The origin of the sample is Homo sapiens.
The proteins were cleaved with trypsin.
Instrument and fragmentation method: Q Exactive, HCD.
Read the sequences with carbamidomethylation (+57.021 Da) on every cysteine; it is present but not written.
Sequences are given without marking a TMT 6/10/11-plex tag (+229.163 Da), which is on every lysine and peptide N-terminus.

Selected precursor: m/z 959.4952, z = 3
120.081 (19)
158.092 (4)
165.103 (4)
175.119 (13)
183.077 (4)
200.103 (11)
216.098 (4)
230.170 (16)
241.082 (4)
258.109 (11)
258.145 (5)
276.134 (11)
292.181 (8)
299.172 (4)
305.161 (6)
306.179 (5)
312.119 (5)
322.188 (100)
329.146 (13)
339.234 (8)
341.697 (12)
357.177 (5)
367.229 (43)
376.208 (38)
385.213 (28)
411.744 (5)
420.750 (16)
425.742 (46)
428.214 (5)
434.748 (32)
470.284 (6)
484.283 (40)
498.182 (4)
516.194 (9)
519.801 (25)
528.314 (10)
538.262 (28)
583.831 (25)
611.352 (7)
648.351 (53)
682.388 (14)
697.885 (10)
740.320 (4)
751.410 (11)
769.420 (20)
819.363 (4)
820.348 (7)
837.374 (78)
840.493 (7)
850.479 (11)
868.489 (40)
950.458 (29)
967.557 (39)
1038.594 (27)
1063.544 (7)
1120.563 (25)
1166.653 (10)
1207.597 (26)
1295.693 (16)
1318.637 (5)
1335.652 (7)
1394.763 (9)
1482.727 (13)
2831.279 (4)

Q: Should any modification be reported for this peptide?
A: Nope.

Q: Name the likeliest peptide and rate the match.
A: HPFASVVAQEVFQSGIIPSDTDFR
Confidence: high, 99%
Other possibilities: none

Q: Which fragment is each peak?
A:
y2	322.19
y7	837.37
b10++	648.35
b6-H2O++	425.74
b1	367.23
b7++	484.28
b6	868.49
b7	967.56
b5-H2O++	376.21
b6++	434.75
y8	950.46
b5++	385.21
y4	538.26
b8	1038.59
y11	1207.60
y10	1120.56
b8++	519.80
b9++	583.83
b5	769.42
immonium F	120.08
cleaved tag	230.17
b10	1295.69
b4	682.39
y1	175.12
y13	1482.73
int(AQE)	329.15
b4++	341.70
int(QE)	258.11
b5-H2O	751.41
int(AQ)	200.10
int(FQ)	276.13
b6-H2O	850.48
b9	1166.65
b11++	697.89
b11	1394.76
int(PSDTD)	516.19
a1	339.23
y9	1063.54
y7-NH3	820.35
a6	840.49
b3	611.35
y12	1335.65
y2-NH3	305.16
int(QEV)	357.18
int(VAQE)	428.21
int(ASV)	258.15
b3++	306.18
y12-NH3	1318.64
y7-H2O	819.36
y6	740.32
y1-NH3	158.09
int(VAQ)	299.17
int(QS)	216.10

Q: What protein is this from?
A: Endoplasmic reticulum metallopeptidase 1 (ERMP1, Q7Z2K6), residues 308 to 331.

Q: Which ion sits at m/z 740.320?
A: m/z: 740.320 | Ion: y6 | Description: the last 6 residues (SDTDFR), charge 1+